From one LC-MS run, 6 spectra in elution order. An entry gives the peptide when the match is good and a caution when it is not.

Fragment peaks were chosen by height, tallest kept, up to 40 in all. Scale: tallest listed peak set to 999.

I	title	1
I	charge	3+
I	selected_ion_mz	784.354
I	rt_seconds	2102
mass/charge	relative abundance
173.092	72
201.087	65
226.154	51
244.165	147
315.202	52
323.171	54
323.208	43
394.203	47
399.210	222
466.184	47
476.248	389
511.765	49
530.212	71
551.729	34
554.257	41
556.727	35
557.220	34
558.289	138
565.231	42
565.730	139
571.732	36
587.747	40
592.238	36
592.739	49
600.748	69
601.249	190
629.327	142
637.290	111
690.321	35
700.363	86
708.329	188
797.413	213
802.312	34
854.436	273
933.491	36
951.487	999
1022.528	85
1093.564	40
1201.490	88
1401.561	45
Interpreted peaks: {"173.09": "a2", "201.09": "b2", "226.15": "y2-H2O", "244.17": "y2", "315.20": "y3", "323.17": "internal APGP", "323.21": "internal PPK", "399.21": "y9++", "476.25": "y11++", "511.77": "y12++", "558.29": "y6", "629.33": "y7", "700.36": "y8", "797.41": "y9", "854.44": "y10", "951.49": "y11", "1022.53": "y12", "1093.56": "y13"}
Suggested sequence: AEPPKAPEQEQAAPGPAAGGEAPK + an iron(III) ion in place of three protons (+52.911 Da) (site open)
Est. probability: 90%
Species: Homo sapiens

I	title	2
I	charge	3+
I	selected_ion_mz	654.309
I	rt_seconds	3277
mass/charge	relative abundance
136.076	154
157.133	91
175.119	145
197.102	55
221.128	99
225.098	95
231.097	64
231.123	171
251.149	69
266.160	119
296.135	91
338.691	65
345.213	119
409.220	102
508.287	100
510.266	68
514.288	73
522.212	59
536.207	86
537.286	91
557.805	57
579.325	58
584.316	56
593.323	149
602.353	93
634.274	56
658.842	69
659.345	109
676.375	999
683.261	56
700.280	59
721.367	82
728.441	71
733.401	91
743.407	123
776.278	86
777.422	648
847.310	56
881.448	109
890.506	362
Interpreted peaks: {"136.08": "immonium Y", "175.12": "y1", "197.10": "internal SH-CO", "225.10": "internal SH", "251.15": "internal HL", "266.16": "b2", "296.14": "internal ASH", "338.69": "y6++", "409.22": "y3", "508.29": "y4", "514.29": "y9++", "536.21": "b9++", "557.81": "y10++", "579.33": "y5", "584.32": "y11-H2O++", "593.32": "y11++", "634.27": "b11-H2O++", "658.84": "y12++", "659.35": "y6-NH3", "676.38": "y6", "776.28": "b6", "777.42": "y7", "847.31": "b7", "890.51": "y8"}
Suggested sequence: KHNNC[+47.9847]MASHLTPAVYAR
Est. probability: 85%
Elemental formula: C81H129N27O26S2
Calculated monoisotopic mass: 1959.9043 Da
Intensity explained: 73%
Backbone bonds with an ion: 12 of 16
Species: Homo sapiens

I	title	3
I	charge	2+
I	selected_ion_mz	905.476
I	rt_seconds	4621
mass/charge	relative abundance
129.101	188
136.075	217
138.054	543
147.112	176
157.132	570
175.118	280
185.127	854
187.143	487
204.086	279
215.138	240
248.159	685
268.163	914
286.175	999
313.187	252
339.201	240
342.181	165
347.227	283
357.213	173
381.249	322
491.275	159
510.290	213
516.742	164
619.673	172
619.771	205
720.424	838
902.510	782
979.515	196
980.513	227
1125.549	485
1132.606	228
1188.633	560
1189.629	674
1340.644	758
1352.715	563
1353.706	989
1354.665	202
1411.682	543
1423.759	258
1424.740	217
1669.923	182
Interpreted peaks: none
Suggested sequence: not identified

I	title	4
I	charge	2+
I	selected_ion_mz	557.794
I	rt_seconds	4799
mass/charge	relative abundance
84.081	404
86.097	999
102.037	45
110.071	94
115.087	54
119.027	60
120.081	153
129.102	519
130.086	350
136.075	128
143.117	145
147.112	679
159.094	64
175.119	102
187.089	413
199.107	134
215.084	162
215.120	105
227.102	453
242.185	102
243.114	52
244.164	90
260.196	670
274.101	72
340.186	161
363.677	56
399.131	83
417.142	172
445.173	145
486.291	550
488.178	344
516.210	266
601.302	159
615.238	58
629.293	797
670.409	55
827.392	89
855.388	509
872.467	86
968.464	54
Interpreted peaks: {"84.08": "immonium K-NH3", "86.10": "immonium L/I", "129.10": "y1-H2O", "130.09": "y1-NH3", "147.11": "y1", "199.11": "internal PE-CO", "227.10": "internal PE", "242.19": "y2-H2O", "243.11": "b2-H2O", "260.20": "y2", "340.19": "internal IPE", "445.17": "b4", "486.29": "y4", "516.21": "b5", "601.30": "a6", "629.29": "b6", "670.41": "y6", "827.39": "a8", "855.39": "b8", "968.46": "b9"}
Suggested sequence: M[+15.9949]ISD[-18.0106]AIPELK
Est. probability: 30%
Competing matches: M[+15.9949]IS[-18.0106]DAIPELK [20%]
Localization is not certain.

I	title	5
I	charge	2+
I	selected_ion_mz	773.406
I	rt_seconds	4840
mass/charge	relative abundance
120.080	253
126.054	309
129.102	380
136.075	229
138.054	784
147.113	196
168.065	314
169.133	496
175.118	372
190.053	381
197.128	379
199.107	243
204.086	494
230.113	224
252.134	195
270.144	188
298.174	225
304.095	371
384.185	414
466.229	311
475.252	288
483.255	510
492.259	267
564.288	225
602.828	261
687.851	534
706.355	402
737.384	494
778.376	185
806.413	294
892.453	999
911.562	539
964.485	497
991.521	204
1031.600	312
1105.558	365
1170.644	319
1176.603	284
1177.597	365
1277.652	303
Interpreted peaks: none
Suggested sequence: no confident match

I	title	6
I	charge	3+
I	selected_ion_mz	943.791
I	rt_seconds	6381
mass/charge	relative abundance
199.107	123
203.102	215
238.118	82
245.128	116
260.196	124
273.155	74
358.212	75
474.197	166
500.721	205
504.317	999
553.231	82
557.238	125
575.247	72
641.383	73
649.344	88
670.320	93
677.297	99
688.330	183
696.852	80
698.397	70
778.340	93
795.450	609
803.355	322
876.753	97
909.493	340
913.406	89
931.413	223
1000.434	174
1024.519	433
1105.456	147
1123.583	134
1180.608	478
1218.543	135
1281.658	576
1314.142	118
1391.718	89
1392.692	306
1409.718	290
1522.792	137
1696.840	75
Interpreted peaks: {"199.11": "internal TP", "203.10": "b2", "245.13": "internal PF", "260.20": "y2", "358.21": "internal PFI", "474.20": "internal PTGW[+31.9898]", "504.32": "y4", "575.25": "internal PTGW[+31.9898]T", "649.34": "internal PGHPFI", "688.33": "internal PTGW[+31.9898]TL", "696.85": "y13-NH3++", "698.40": "y6", "795.45": "y7", "909.49": "y8", "1024.52": "y9", "1123.58": "y10", "1180.61": "y11", "1281.66": "y12", "1392.69": "y13-NH3", "1409.72": "y13", "1522.79": "y14", "1696.84": "y15"}
Suggested sequence: TTPTGW[+31.9898]TLDQC[+71.0371]IQTGVDNPGHPFIK
Est. probability: 80%

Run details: Taxonomy: Homo sapiens. The sample was digested using trypsin. Instrument: Q Exactive HF; fragmentation: HCD.